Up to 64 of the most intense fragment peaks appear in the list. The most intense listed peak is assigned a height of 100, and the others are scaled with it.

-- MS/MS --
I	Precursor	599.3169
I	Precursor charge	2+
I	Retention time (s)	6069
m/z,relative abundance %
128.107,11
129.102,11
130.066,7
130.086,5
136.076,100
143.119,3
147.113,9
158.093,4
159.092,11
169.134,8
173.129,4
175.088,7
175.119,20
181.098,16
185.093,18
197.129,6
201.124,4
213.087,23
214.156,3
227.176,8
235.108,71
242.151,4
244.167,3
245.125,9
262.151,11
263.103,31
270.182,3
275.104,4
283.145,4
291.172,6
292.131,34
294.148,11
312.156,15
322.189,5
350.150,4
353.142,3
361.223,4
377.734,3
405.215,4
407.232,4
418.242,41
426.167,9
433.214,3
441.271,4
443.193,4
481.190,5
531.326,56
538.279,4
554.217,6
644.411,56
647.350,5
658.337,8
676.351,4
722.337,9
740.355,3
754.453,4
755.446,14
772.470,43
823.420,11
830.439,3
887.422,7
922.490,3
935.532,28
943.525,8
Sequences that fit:
1) DFYQILGVSR, 0.99
Chemical formula: C55H84N14O16; Theoretical neutral mass: 1196.6190 Da; Intensity explained: 66%; Backbone bonds with an ion: 8 of 9; Protein's organism: Bombyx mori; Order not shown by the fragments: D1-F2
Fragment ions:
ion	m/z
imm(Y)	136.076
a2+	235.108
y5+	531.326
y6+	644.411
y7+	772.470
y4+	418.242
int YQ	292.131
b2+	263.103
y8+	935.532
y1+	175.119
y7-NH3+	755.446
y2+	262.151
b3+	426.167
y2-NH3+	245.125
int IL	227.176
y3+	361.223
int QI	242.151
int YQI	405.215
y1-NH3+	158.093
y7-H2O+	754.453
y7-H2O++	377.734
int QI-CO	214.156
int LGV	270.182

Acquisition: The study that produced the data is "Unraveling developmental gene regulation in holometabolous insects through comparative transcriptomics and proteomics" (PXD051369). Sample from Bombyx mori. Experimental condition: material: whole animal; time: pupa, day 3 post-pupation; stage: pupa. The proteins had been digested by trypsin. Instrument and fragmentation method: Orbitrap Exploris 480, HCD.